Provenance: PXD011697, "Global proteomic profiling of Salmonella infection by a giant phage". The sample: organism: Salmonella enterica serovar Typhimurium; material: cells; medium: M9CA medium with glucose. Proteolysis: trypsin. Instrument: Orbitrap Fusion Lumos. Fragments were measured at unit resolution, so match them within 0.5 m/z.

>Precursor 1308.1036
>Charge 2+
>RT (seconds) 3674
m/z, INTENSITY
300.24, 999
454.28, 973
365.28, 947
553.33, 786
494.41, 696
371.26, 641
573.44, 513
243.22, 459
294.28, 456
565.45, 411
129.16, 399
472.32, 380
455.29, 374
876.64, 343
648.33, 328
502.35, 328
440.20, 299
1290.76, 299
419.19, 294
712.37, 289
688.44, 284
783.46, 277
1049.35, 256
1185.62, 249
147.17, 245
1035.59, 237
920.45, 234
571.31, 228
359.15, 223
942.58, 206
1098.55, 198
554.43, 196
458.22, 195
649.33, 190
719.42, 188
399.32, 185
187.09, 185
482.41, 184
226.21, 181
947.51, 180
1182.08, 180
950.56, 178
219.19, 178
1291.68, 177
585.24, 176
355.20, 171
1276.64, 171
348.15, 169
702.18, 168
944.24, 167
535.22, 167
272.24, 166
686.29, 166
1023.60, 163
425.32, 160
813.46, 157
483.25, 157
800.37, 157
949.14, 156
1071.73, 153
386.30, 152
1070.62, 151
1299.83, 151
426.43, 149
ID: DAIATVNKQEDANFSNNAM[Oxidation]AEAFK, probability 0.99
PTMs: oxidation on M19
Molecular formula: C110H171N31O41S
Calculated mass: 2614.1969 Da
Intensity explained: 51%
Bonds covered: 16 of 23
Neutral mass: 2614.193 Da
Residues the ladder does not order: D1-A2, N7-K8, Q9-E10, A12-F14, S15-N17
Identified fragments: y1-H2O at 129.16; y1 at 147.17; b2 at 187.09; a3 at 272.24; y2 at 294.28; b3 at 300.24; y3 at 365.28; b4 at 371.26; b5-H2O at 454.28; b5-H2O isotope at 455.29; b5 at 472.32; y4 at 494.41; b6-H2O at 553.33; b6-H2O isotope at 554.43; y5 at 565.45; b6 at 571.31; y6 at 712.37; y7 at 783.46; b8 at 813.46; b10 at 1070.62; y10 at 1098.55; b11 at 1185.62